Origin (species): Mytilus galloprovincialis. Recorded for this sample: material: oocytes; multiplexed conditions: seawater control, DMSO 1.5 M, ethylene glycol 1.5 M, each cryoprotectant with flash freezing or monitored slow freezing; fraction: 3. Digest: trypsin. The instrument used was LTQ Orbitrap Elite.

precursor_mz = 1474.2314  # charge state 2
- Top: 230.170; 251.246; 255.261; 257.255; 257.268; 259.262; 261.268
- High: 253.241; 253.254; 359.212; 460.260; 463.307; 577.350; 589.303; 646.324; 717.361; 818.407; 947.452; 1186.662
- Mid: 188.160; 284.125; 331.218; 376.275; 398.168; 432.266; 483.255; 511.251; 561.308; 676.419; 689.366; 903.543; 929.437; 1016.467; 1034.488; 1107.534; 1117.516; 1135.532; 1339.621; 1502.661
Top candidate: (+229.16)-ETEGATESTFGYTSAPGEGGIVNSK(+229.16) (99%)
Modifications: a TMT 6/10/11-plex tag on the N-terminus and a TMT 6/10/11-plex tag on K25
Elemental formula: C121[13C]8H201N29[15N]2O47
Calculated monoisotopic mass: 2946.4500 Da
Precursor error: -0.6 ppm
Intensity explained: 55%
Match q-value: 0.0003
Taxon: Mytilus galloprovincialis
Measured neutral mass: 2946.448 Da
Fragment matches: {"230.170": "cleaved tag", "284.125": "internal PGE", "331.218": "a1", "359.212": "b1", "376.275": "y1", "398.168": "internal PGEGG", "432.266": "a2", "460.260": "b2", "463.307": "y2", "511.251": "internal PGEGGI", "561.308": "a3", "577.350": "y3", "589.303": "b3", "646.324": "b4", "676.419": "y4", "689.366": "a5", "717.361": "b5", "818.407": "b6", "903.543": "y7", "929.437": "b7-H2O", "947.452": "b7", "1016.467": "b8-H2O", "1034.488": "b8", "1107.534": "y20-NH3++", "1117.516": "b9-H2O", "1135.532": "b9", "1186.662": "y10", "1339.621": "b11"}